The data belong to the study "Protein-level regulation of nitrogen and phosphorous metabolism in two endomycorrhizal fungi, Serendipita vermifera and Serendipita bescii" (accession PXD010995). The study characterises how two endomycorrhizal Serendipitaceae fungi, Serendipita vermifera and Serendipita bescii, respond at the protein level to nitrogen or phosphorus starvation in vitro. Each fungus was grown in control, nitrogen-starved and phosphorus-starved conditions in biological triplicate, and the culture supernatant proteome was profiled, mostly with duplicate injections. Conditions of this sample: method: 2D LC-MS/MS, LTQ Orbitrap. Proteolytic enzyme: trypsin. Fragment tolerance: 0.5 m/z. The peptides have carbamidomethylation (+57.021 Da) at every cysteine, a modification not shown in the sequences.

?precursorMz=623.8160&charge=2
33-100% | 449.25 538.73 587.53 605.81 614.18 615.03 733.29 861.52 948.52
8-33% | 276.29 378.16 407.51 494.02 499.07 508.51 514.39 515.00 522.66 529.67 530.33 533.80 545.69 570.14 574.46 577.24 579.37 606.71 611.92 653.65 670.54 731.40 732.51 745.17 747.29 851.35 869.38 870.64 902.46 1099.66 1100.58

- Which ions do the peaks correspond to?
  {"y3 +CAK": 378.16, "y4 +A": 449.25, "y5 +Q": 577.24, "y7 +GV": 733.29, "y8 +Q": 861.52, "y9 +S": 948.52, "y10²⁺ +Q": 538.73, "b5": 514.39, "b7 +GV": 670.54, "b9 +QA": 869.38, "b11 +CA": 1100.58, "b9-H2O": 851.35, "precursor-H2O²⁺": 615.03}

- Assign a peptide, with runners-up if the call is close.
  * GIQSQGVQACAK, confident, 99%

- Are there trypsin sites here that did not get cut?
  No, none.